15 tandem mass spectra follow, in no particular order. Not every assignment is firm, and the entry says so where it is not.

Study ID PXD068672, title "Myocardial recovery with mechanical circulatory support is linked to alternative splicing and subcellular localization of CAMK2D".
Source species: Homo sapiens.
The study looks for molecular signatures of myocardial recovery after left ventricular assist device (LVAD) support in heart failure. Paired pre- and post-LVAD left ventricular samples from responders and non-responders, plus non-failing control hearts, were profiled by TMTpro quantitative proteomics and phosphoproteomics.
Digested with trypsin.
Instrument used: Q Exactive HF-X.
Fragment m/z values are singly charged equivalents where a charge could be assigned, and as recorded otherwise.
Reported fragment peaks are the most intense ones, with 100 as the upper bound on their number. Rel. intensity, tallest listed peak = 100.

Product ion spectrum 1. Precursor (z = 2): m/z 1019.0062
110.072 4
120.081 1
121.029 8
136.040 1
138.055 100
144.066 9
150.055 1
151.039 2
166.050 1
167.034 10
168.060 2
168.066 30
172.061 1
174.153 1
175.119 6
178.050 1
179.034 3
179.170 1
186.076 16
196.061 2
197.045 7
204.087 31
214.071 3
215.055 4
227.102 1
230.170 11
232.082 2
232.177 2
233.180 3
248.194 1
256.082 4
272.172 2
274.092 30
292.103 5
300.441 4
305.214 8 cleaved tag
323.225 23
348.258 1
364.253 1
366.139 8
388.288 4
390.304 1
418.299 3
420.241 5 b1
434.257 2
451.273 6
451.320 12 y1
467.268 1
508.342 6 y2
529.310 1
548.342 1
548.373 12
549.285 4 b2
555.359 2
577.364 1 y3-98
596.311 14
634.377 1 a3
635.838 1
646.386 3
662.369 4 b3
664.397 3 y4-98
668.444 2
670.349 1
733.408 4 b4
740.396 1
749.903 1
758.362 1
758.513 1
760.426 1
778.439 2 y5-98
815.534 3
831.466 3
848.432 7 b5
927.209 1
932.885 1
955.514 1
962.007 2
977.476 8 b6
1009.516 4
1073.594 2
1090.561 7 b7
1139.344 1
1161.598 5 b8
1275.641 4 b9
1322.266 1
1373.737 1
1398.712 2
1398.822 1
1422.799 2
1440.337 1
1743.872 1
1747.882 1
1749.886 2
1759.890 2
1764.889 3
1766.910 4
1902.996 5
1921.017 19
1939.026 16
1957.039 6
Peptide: [TMTpro]-DELADEIANSS[Phospho]GK[TMTpro]
Reliability: 65%
Close rivals: [TMTpro]-DELADEIANS[Phospho]SGK[TMTpro] (prob. 25%)

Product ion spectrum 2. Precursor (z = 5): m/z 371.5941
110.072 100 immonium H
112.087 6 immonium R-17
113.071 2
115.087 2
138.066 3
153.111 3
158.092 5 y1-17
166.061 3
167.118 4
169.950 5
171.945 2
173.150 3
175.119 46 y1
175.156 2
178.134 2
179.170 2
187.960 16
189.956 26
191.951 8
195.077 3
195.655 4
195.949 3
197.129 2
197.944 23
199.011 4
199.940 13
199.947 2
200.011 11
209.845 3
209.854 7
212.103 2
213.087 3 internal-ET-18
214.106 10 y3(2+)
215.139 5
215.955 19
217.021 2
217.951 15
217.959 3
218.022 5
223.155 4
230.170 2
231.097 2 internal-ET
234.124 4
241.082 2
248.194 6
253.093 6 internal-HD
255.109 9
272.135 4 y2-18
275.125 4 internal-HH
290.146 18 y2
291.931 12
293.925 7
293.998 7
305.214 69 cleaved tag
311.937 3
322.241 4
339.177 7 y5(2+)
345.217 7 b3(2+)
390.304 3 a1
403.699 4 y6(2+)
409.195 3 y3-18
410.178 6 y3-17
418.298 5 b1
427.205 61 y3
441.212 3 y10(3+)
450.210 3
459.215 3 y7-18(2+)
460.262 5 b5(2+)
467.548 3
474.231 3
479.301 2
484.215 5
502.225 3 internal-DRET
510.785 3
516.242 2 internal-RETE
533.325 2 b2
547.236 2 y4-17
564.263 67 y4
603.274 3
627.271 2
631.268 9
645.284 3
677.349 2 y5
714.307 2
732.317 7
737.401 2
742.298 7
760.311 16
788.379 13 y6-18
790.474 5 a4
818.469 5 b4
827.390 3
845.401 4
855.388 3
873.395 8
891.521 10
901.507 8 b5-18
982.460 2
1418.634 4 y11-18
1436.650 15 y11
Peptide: [TMTpro]-LDRETEELHHDR
Reliability: 99%
Close rivals: none

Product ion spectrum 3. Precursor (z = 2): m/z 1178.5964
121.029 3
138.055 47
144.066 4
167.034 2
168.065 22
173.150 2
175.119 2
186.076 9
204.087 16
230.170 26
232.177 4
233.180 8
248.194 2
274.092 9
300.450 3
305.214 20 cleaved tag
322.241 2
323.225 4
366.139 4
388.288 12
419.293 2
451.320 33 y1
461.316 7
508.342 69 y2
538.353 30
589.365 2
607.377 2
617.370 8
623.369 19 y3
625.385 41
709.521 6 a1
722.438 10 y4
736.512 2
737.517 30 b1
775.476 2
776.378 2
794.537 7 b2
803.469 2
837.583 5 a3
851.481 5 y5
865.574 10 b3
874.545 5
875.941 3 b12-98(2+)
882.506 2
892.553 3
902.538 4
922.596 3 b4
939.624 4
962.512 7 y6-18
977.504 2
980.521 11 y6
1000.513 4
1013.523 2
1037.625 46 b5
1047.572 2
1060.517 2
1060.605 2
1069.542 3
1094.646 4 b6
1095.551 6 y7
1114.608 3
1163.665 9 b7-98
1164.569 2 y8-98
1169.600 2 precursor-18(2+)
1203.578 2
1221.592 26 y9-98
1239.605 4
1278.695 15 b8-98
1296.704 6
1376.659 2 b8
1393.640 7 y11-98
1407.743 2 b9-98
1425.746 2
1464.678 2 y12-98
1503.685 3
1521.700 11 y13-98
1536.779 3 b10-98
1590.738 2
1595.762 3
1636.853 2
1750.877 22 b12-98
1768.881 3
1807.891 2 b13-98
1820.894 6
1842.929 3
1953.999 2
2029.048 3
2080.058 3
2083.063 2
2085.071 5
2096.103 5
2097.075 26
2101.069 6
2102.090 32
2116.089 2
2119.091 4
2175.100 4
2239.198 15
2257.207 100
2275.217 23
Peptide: [TMTpro]-K[TMTpro]GAGDGS[Phospho]DEEVDGK[TMTpro]
Reliability: 99%
Close rivals: none

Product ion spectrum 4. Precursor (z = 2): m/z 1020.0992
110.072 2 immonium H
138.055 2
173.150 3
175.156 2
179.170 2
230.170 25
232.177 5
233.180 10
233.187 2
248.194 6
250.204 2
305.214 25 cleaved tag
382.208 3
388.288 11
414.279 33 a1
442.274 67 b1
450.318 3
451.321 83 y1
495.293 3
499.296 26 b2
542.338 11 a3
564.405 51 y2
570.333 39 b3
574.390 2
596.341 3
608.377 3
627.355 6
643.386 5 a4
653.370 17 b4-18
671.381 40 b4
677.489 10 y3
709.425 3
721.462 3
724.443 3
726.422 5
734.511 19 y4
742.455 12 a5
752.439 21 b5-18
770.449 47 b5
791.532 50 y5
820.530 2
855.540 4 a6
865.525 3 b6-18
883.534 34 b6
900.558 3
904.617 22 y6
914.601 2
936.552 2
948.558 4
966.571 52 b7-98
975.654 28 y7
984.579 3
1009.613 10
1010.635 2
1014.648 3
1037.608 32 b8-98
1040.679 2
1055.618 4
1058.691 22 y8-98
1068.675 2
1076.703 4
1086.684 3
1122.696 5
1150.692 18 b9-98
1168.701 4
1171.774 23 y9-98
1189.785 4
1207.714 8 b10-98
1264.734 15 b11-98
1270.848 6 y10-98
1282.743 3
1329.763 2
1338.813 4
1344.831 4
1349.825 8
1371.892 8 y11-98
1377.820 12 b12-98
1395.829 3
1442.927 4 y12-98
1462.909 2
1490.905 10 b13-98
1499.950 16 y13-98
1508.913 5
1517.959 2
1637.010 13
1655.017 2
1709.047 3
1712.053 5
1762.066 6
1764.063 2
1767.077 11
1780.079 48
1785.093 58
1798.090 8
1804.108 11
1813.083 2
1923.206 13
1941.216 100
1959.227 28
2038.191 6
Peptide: [TMTpro]-HGATVLT[Phospho]ALGGILK[TMTpro]
Reliability: 99%
Close rivals: none

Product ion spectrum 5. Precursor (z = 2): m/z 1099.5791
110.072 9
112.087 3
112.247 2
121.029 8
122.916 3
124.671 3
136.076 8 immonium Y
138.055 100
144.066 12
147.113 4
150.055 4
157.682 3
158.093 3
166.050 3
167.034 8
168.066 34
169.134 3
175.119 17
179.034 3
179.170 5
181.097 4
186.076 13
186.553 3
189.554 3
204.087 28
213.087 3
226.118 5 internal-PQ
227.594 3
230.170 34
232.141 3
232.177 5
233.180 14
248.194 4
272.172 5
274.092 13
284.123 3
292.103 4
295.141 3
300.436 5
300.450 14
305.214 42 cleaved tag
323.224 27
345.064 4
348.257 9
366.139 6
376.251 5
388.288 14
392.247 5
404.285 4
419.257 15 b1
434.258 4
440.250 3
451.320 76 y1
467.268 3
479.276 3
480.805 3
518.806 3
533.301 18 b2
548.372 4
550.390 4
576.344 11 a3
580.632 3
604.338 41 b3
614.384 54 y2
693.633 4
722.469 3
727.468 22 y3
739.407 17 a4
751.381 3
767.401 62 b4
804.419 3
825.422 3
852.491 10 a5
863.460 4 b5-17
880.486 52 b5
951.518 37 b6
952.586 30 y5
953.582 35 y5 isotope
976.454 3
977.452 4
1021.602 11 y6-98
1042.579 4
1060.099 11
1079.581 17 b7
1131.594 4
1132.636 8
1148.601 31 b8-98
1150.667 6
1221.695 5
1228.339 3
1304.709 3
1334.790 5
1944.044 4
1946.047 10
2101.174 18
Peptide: [TMTpro]-NNAYLAQS[Phospho]PQLYK[TMTpro]
Reliability: 99%
Close rivals: none

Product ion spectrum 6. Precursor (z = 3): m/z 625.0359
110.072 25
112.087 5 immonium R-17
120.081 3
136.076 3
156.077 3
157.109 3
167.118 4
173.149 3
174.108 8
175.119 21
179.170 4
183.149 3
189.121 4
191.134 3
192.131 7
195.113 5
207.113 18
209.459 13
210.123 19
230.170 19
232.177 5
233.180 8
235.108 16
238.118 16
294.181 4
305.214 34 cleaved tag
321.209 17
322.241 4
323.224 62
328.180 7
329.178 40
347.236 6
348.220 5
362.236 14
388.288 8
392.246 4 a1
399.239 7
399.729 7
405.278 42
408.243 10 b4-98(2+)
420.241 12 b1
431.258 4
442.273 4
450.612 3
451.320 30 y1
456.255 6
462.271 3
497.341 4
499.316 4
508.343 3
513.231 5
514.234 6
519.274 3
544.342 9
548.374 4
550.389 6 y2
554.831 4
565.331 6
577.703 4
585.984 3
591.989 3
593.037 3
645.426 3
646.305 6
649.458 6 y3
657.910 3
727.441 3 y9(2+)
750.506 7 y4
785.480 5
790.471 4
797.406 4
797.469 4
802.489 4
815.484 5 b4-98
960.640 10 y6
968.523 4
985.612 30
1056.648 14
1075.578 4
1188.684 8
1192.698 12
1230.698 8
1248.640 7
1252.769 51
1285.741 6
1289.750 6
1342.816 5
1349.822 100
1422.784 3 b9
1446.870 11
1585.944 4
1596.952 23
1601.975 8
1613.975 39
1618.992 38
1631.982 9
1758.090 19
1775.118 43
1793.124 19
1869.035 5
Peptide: [TMTpro]-DRRT[Phospho]PITVVK[TMTpro]
Reliability: 90%
Close rivals: none

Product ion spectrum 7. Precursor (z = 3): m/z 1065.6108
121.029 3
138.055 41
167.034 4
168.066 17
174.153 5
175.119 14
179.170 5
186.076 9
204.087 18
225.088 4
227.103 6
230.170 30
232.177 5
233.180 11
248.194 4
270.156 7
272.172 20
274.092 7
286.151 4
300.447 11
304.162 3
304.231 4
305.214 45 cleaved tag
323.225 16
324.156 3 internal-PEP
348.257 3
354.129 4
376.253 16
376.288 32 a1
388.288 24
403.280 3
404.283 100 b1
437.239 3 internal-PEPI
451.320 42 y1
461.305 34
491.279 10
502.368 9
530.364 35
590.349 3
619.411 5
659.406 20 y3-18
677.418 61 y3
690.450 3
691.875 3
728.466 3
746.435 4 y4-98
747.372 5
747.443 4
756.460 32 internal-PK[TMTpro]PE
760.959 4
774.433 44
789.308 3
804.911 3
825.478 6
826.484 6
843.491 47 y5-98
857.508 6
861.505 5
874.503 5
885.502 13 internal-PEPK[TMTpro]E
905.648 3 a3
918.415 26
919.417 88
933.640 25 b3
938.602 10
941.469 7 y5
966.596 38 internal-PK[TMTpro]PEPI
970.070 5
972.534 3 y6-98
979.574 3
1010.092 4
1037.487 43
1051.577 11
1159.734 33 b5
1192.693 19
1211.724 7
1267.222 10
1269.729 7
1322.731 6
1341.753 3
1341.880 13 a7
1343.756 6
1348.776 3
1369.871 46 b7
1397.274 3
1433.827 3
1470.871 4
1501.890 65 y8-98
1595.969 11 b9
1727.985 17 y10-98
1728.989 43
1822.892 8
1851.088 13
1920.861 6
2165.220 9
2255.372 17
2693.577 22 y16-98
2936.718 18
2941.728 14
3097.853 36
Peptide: [TMTpro]-VPK[TMTpro]PEPIPEPK[TMTpro]EPS[Phospho]PEK[TMTpro]
Reliability: 98%
Close rivals: none

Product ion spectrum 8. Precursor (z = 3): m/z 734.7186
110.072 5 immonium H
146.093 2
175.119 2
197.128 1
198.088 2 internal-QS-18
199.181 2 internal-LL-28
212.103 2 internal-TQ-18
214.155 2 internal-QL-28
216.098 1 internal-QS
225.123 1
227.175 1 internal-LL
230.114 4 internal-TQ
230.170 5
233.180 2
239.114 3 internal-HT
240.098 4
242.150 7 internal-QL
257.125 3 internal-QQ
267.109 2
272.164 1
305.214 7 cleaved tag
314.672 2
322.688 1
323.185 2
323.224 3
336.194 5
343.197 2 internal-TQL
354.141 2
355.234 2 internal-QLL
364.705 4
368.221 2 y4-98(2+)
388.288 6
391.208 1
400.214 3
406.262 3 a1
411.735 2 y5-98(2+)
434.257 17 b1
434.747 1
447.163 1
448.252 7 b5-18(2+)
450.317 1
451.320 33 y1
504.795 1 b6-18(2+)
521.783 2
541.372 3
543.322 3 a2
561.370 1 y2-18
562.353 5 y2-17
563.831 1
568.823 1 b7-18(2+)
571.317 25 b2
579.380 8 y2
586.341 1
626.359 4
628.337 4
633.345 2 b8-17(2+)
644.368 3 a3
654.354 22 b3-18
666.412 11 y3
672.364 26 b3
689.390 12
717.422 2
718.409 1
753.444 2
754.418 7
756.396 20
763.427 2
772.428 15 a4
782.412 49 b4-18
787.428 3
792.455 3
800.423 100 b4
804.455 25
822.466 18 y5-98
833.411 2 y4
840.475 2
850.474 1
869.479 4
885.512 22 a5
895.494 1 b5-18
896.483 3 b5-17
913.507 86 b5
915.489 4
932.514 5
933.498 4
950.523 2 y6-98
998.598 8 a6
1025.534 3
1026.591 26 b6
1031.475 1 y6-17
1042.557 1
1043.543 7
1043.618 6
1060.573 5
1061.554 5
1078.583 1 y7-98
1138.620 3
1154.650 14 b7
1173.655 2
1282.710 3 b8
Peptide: [TMTpro]-EHTQLLQQSS[Phospho]SQK[TMTpro]
Reliability: 75%
Close rivals: [TMTpro]-EHTQLLQQS[Phospho]SSQK[TMTpro] (prob. 20%)

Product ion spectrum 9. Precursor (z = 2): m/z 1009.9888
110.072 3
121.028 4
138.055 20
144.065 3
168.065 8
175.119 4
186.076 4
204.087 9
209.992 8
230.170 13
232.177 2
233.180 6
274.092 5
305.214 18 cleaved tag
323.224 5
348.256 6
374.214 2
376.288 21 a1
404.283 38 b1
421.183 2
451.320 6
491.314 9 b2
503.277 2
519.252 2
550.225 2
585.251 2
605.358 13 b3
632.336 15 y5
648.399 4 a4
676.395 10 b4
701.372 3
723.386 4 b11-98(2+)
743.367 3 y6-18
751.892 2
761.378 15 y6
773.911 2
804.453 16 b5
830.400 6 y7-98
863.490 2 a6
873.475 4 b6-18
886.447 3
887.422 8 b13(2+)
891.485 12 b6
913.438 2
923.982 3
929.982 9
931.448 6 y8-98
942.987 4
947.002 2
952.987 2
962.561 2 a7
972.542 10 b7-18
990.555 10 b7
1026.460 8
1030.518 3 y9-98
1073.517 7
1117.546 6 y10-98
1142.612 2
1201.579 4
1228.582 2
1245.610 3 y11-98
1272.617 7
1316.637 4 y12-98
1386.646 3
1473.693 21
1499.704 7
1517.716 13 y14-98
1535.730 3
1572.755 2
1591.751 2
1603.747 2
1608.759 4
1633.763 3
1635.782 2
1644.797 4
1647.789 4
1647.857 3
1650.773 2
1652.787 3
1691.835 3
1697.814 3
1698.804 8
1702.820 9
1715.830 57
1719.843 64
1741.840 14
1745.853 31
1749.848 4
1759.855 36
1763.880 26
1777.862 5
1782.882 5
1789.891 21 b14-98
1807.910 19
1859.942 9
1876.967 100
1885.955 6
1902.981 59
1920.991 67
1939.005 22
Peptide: [TMTpro]-VSNAQSVTS[Phospho]ERETNI
Reliability: 95%
Close rivals: none

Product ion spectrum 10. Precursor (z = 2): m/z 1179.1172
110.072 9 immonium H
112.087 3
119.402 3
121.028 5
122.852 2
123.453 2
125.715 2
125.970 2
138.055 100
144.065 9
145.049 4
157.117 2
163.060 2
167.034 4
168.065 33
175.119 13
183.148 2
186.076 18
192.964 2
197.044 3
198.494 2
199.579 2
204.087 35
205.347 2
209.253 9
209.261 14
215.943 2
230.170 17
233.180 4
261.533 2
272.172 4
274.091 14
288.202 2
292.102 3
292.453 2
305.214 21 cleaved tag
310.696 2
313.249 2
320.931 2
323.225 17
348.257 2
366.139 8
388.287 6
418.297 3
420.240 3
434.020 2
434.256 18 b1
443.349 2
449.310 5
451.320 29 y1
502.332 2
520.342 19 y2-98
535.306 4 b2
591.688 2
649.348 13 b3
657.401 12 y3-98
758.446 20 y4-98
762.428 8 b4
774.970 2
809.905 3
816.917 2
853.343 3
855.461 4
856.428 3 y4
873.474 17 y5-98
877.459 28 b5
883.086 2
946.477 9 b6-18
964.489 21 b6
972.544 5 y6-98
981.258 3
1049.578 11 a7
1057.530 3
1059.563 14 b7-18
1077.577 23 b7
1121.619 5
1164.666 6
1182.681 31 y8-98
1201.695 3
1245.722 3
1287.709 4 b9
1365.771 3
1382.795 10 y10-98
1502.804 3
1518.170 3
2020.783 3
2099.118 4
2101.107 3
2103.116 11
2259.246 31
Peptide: [TMTpro]-ETNLDSLPLVDTHS[Phospho]K[TMTpro]
Reliability: 98%
Close rivals: none

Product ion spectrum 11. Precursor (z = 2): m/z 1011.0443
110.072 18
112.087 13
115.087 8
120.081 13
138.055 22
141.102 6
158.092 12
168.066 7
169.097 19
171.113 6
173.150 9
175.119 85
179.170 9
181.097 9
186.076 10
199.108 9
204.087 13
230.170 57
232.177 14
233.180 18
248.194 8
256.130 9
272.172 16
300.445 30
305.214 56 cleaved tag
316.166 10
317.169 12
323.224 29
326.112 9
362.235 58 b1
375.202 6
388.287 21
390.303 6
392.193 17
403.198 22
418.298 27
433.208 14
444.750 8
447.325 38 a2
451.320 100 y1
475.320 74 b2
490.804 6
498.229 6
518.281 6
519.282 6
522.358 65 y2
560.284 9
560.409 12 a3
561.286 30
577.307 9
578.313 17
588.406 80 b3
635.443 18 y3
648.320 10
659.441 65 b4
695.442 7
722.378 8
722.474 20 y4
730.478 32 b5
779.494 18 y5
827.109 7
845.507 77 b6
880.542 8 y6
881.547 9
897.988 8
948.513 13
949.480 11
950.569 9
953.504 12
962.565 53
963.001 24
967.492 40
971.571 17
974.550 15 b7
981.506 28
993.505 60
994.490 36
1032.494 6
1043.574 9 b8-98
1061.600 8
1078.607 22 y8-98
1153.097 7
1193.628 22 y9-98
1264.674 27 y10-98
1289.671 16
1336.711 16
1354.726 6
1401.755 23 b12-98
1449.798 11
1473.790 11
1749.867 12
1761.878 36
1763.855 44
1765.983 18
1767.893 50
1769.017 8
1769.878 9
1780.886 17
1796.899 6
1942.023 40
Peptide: [TMTpro]-GILAADES[Phospho]TGSIAK[TMTpro]
Reliability: 95%
Close rivals: none

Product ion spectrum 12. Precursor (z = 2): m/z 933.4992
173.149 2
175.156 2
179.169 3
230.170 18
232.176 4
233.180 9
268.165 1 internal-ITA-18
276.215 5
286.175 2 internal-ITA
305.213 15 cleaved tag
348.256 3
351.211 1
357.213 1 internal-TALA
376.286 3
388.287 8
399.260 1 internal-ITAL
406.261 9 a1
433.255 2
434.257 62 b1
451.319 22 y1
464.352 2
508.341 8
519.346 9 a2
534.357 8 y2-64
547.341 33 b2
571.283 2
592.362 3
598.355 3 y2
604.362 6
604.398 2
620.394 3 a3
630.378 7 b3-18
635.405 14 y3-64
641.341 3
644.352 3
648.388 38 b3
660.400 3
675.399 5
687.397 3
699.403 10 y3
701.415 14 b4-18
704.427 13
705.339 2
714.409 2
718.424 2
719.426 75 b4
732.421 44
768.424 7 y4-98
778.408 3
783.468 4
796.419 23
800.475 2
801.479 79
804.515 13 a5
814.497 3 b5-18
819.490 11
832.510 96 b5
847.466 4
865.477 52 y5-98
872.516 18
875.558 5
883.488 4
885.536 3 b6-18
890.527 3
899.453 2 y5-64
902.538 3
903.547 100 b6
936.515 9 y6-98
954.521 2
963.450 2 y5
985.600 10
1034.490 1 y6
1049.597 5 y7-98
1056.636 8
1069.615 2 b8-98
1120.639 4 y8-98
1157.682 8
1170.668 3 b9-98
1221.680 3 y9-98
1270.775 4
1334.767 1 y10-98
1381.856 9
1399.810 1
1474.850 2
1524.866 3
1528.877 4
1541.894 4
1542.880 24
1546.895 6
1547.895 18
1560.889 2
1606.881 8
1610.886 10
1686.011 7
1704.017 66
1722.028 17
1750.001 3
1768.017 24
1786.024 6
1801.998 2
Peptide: [TMTpro]-EITALAPS[Phospho]TM[Oxidation]K[TMTpro]
Reliability: 99%
Close rivals: none

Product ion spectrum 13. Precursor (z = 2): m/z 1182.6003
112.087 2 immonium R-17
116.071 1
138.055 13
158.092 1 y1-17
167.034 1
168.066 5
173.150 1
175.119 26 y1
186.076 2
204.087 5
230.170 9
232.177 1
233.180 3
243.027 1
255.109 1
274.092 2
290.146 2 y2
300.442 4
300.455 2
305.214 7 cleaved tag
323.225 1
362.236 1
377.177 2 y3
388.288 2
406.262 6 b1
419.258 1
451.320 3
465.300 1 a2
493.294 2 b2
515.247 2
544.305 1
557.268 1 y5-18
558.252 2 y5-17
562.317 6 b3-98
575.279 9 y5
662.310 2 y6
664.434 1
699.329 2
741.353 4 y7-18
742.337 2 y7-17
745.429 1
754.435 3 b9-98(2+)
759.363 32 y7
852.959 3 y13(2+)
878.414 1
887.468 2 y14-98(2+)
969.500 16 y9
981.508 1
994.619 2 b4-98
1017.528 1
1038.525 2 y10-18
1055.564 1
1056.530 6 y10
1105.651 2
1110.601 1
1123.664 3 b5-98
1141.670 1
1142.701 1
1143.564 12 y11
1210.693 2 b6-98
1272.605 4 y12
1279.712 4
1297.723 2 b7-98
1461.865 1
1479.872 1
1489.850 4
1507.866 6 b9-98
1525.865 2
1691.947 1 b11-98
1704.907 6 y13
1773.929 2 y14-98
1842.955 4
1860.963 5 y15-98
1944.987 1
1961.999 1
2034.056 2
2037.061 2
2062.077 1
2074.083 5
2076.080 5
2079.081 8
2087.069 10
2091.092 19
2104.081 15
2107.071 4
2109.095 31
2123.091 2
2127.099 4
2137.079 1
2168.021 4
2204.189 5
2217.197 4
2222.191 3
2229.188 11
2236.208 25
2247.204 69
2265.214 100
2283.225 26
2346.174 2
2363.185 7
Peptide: [TMTpro]-TSS[Phospho]K[TMTpro]ESSPIPSPTSDR
Reliability: 99%
Close rivals: none

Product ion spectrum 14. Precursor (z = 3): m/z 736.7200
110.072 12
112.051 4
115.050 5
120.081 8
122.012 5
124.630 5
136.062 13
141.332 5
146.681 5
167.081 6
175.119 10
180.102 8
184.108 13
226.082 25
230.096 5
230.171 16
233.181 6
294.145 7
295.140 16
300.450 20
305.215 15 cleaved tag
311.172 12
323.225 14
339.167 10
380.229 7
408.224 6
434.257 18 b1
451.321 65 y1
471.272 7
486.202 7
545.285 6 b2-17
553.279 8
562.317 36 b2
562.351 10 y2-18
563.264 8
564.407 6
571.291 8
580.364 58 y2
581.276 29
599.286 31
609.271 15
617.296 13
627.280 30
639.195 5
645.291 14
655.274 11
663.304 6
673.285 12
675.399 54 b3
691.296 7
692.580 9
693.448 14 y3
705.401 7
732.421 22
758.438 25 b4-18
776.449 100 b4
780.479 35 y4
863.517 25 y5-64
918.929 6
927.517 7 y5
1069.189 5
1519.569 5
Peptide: [TMTpro]-EQLTPS[Phospho]QIM[Oxidation]SLEK[TMTpro]
Reliability: 95%
Close rivals: none

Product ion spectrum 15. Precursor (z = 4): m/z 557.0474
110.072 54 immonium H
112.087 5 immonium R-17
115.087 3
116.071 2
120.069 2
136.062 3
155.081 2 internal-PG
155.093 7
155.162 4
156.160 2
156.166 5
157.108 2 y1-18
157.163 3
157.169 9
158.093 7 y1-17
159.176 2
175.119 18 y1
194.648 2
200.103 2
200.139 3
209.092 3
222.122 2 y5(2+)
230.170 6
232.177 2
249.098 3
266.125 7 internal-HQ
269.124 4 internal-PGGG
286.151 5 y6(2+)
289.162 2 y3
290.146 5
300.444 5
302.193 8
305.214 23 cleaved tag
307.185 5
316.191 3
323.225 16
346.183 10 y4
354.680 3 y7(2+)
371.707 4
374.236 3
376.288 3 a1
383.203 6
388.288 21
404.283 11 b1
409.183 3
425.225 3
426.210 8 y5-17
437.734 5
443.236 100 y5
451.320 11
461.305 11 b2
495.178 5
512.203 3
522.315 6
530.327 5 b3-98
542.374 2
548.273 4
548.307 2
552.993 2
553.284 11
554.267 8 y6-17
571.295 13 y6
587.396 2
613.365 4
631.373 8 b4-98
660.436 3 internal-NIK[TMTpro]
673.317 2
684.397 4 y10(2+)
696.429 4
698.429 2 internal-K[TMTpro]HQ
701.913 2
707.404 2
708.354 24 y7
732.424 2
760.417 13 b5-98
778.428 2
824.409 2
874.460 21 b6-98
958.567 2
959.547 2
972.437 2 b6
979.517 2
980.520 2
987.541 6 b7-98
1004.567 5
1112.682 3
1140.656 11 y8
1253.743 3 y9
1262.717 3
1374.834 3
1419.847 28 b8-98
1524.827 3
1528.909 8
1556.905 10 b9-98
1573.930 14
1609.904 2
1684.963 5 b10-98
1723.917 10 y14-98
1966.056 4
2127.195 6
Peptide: [TMTpro]-VGS[Phospho]TENIK[TMTpro]HQPGGGR
Reliability: 90%
Close rivals: [TMTpro]-VGST[Phospho]ENIK[TMTpro]HQPGGGR (prob. 10%)